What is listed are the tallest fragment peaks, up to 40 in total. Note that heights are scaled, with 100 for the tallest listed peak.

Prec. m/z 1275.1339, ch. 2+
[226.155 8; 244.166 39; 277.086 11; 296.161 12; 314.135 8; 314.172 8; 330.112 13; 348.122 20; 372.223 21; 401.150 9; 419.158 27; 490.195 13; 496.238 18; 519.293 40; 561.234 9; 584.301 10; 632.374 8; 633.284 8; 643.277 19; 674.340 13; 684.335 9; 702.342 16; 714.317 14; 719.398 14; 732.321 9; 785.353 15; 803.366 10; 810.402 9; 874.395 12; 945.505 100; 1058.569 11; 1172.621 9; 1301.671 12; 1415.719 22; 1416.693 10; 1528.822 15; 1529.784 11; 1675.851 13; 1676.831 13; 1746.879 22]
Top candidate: ELAAEM(ox)AAAFLNENLPESIFGAPK
Chance of being right: 99%
Alternative assignments: none
Mods: oxidation on M6
Molecular formula: C114H177N27O37S
Monoisotopic mass: 2548.2519 Da
Matched intensity: 82%
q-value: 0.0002
Protein match: Splicing factor 3B subunit 3 (SF3B3, Q15393)
Residues: 833-856
Taxon: Homo sapiens
Stretches of unproven order: E1-A3, A4-A7, P16-E17, G21-A22, P23-K24
Identified fragments: 244.166: y2, 372.223: y4, 519.293: y5, 632.374: y6, 719.398: y7, 945.505: y9, 1058.569: y10, 1172.621: y11, 1301.671: y12, 1415.719: y13, 1528.822: y14, 1675.851: y15, 1746.879: y16, 314.172: b3, 732.321: b7, 803.366: b8, 874.395: b9, 226.155: y2-18, 296.161: b3-18, 496.238: b5-18, 643.277: b6-18, 714.317: b7-18, 785.353: b8-18, 810.402: b9-64, 277.086: int. EM(ox), 314.135: int. PES, 330.112: int. AEM(ox)-18, 348.122: int. AEM(ox), 419.158: int. AAEM(ox)

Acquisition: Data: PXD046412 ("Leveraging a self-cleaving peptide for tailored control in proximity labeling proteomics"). The sample analysed here came from Homo sapiens. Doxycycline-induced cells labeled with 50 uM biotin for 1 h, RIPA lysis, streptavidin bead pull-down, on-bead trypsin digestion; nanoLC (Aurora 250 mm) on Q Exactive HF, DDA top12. The sample: material: cells; extract: streptavidin pull-down of biotinylated proteins. The sample was digested using trypsin. The spectra were recorded on Q Exactive HF. These are deconvoluted peaks, so an ion of higher charge, the precursor included, can appear at its 1+ m/z.